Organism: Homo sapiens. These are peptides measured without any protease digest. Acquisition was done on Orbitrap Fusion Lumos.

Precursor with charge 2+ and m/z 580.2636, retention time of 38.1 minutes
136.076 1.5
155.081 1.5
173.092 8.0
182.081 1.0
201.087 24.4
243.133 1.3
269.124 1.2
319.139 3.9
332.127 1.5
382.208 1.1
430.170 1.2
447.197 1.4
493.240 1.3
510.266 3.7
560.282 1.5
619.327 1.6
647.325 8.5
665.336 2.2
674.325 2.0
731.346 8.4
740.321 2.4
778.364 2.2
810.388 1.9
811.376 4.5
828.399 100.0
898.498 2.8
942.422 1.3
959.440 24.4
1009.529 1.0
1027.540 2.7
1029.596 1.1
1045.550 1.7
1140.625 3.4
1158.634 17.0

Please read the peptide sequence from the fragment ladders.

The precursor has m/z 580.2636 and charge 2+, which gives a neutral mass of 1158.513 Da.

y ladder as read from the C-terminus, with water plus a proton (19.018) as the base:
y1 182.081: +163.063 = Y
y2 319.139: +137.058 = H
y3 447.197: +128.058 = Q
y4 560.282: +113.085 = L/I
y5 674.325: +114.043 = N
y6 731.346: +57.021 = G
y7 828.399: +97.053 = P
y8 959.440: +131.041 = M
From the final y ion to the whole peptide (MH+): 200.08 = a gap consistent with A + E, or C + P

b series (read from the N-terminus; start 1.007, a proton):
b2 201.087: +200.080 = a gap consistent with A + E, or C + P
b3 332.127: +131.040 = M

From these steps alone: <gap 200.080>MPGNLQHY. I and L are not distinguished.

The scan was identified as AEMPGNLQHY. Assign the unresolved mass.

200.080 = AE (calculated 200.080)
Calculated mass 1158.513 Da; observed 1158.513 Da.

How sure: 99%
Assignments: 182.081 = y1, 319.139 = y2, 447.197 = y3, 560.282 = y4, 674.325 = y5, 731.346 = y6, 828.399 = y7, 959.440 = y8, 201.087 = b2, 332.127 = b3, 430.170 = y3-NH3, 811.376 = y7-NH3, 173.092 = a2, 155.081 = internal PG, 269.124 = internal PGN, 382.208 = internal PGNL, 510.266 = internal PGNLQ, 647.325 = internal PGNLQH, 136.076 = immonium Y